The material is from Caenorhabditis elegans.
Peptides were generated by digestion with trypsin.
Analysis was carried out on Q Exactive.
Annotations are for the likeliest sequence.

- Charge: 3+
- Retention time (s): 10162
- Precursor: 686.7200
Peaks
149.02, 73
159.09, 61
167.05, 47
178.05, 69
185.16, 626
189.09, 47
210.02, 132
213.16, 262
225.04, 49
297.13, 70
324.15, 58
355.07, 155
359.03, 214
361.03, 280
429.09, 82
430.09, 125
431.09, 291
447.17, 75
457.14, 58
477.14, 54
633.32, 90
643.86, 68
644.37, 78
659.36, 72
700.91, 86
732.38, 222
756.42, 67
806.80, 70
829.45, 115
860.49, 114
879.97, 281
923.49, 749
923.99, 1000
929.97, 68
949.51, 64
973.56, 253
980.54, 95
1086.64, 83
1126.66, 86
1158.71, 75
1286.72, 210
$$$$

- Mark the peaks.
  - y5, 633.32
- y6, 732.38
- y7, 860.49
- y8, 973.56
- y9, 1086.64
- y11, 1286.72
- y14 2+, 829.45
- y15 2+, 879.97
- y16 2+, 923.49
- b2, 213.16
- y13-NH3 2+, 756.42
- a2, 185.16
- internal-ST, 189.09
- internal-STEE, 447.17
- y16 2+ 13C, 923.99

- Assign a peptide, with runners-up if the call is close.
  VLSTEEIEALLKVVETER
Conf.: very high

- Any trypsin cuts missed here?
  1 skipped, after K12.